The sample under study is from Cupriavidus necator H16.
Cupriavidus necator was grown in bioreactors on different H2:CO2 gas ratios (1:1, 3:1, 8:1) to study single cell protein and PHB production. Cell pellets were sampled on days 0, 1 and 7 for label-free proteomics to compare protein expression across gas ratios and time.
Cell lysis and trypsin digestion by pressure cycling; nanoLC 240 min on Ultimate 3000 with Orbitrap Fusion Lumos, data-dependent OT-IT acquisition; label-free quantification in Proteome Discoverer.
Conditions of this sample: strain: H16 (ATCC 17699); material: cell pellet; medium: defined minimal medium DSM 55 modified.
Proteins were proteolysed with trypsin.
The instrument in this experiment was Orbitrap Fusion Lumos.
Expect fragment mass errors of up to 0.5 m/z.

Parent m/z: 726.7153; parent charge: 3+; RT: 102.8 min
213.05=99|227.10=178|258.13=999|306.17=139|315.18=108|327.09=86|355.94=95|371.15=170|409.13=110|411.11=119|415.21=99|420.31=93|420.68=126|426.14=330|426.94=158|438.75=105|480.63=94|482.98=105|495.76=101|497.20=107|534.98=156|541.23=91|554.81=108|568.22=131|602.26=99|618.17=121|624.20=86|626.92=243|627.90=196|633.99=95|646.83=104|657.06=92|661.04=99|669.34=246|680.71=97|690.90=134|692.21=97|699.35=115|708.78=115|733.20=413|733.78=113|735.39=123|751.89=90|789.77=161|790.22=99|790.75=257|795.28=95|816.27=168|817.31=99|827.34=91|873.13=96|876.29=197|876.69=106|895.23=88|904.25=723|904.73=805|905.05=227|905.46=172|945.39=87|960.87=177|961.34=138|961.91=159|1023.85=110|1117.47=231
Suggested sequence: SGLIGGDLPNHTTVFTAAPGPR
Match confidence: secure, 99%
PTMs: none
Theoretical neutral mass: 2177.1229 Da
Species: Cupriavidus necator
Precursor neutral mass: 2177.124 Da
Residues whose order the peaks leave open: S1-L3, G5-D7, P9-H11, T12-V14, P19-R22
Explained peaks:
| m/z | ion |
|---|---|
| 258.13 | b(3) |
| 371.15 | b(4) |
| 409.13 | y(4)-NH3 or y(8)++ |
| 426.14 | y(4) |
| 497.20 | y(5) |
| 568.22 | y(6) |
| 669.34 | y(7) |
| 733.20 | y(14)++ |
| 789.77 | y(15)++ |
| 816.27 | y(8) |
| 817.31 | y(8) 13C |
| 904.73 | y(18)++ |
| 960.87 | y(19)++ |
| 1117.47 | y(11) |